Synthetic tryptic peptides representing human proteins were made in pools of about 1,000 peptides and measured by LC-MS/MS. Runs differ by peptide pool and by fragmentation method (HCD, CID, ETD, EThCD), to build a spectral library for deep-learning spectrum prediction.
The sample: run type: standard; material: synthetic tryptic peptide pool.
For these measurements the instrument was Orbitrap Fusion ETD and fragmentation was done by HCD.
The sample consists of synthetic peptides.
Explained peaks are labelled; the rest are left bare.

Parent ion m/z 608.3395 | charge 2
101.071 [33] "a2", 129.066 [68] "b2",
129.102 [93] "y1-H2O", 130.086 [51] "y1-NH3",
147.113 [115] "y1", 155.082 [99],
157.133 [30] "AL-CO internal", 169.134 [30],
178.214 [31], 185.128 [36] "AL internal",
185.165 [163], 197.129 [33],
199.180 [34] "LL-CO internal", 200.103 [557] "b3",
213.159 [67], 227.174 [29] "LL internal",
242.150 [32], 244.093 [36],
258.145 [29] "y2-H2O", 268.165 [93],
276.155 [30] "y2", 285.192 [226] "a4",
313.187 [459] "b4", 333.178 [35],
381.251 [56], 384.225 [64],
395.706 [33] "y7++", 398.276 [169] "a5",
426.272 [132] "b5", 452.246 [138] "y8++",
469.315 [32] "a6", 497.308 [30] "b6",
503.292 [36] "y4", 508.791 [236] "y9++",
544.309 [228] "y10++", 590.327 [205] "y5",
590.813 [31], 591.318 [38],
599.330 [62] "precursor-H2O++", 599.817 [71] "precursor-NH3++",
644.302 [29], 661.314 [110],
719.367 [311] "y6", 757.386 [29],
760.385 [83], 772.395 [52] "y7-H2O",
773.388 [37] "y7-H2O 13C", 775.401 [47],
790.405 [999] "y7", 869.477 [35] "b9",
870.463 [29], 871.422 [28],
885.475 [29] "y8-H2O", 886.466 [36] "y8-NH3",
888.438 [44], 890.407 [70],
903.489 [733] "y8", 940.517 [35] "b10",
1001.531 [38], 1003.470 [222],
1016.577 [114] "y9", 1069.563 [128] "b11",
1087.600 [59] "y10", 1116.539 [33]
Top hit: GAALLAESRAEK, 0.99
Calculated monoisotopic mass: 1214.6619 Da | Share of listed intensity explained: 78% | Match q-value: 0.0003 | Neutral mass: 1214.664 Da | Cleavage: one end was not made by the enzyme | Stretches of unproven order: G1-A2